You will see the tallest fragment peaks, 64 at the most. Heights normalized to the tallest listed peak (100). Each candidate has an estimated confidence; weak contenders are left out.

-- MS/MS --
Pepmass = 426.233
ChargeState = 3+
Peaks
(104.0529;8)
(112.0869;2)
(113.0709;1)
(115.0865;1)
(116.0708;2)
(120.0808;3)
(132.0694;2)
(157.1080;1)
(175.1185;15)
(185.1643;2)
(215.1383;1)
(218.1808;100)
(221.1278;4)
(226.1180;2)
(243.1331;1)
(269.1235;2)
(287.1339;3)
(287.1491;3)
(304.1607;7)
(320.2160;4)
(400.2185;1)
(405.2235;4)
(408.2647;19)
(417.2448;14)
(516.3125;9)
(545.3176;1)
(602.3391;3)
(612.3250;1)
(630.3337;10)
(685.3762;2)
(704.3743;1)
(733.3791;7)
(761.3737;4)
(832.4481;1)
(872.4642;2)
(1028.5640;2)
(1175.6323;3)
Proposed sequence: TFRPAGMVIER
Certainty: 99%
Mods: none
Bond coverage: 9 of 10
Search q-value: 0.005
Neutral mass: 1275.677 Da
Residues the ladder does not order: P4-A5
Fragment assignments: {"y1": 175.1185, "y2": 304.1607, "y3": 417.2448, "y4": 516.3125, "y6": 704.3743, "y8": 872.4642, "y9": 1028.5640, "y10": 1175.6323, "b3": 405.2235, "b6": 630.3337, "b7": 761.3737, "y1-H2O": 157.1080, "y2-NH3": 287.1339, "y3-NH3": 400.2185, "b6-H2O": 612.3250, "a2": 221.1278, "a6": 602.3391, "a7": 733.3791, "int. PAG": 226.1180, "imm. M": 104.0529, "imm. R-NH3": 112.0869, "imm. F": 120.0808}

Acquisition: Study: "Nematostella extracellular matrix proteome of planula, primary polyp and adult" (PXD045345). The sample originates from Nematostella vectensis. Proteins were subjected to digestion with trypsin. Measurements were performed with Q Exactive as the instrument.